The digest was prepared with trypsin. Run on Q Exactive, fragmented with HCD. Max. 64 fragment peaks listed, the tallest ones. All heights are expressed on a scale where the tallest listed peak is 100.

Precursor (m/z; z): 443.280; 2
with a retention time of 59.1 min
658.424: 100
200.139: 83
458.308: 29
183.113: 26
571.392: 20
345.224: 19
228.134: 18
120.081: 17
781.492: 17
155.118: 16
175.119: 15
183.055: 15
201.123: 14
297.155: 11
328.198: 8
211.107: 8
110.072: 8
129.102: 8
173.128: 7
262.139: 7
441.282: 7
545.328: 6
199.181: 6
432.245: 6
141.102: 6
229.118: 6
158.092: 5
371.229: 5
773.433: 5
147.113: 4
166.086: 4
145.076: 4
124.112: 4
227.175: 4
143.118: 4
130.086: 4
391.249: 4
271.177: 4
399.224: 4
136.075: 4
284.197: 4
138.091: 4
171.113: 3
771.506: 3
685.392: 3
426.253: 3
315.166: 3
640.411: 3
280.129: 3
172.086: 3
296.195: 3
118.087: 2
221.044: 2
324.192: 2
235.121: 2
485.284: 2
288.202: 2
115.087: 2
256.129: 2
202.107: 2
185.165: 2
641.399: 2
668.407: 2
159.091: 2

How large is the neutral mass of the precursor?
The calculation (m/z − 1.00728) × 2 returns 884.545 Da.

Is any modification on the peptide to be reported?
No, nothing to report.

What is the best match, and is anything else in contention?
NLSILGIR
Certainty: near certain
Not ruled out: none in contention

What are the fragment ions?
143.118	internal-LG-28
158.092	y1-17
171.113	internal-LG
173.128	internal-LS-28
175.119	y1
183.113	internal-LS-18
199.181	internal-IL-28
200.139	a2
201.123	internal-LS
211.107	b2-17
227.175	internal-IL
228.134	b2
271.177	y2-17
284.197	internal-ILG
288.202	y2
297.155	b3-18
315.166	b3
328.198	y3-17
345.224	y3
371.229	internal-SILG
441.282	y4-17
458.308	y4
571.392	y5
640.411	y6-18
641.399	y6-17
658.424	y6
771.506	y7

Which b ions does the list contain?
b2 and b3.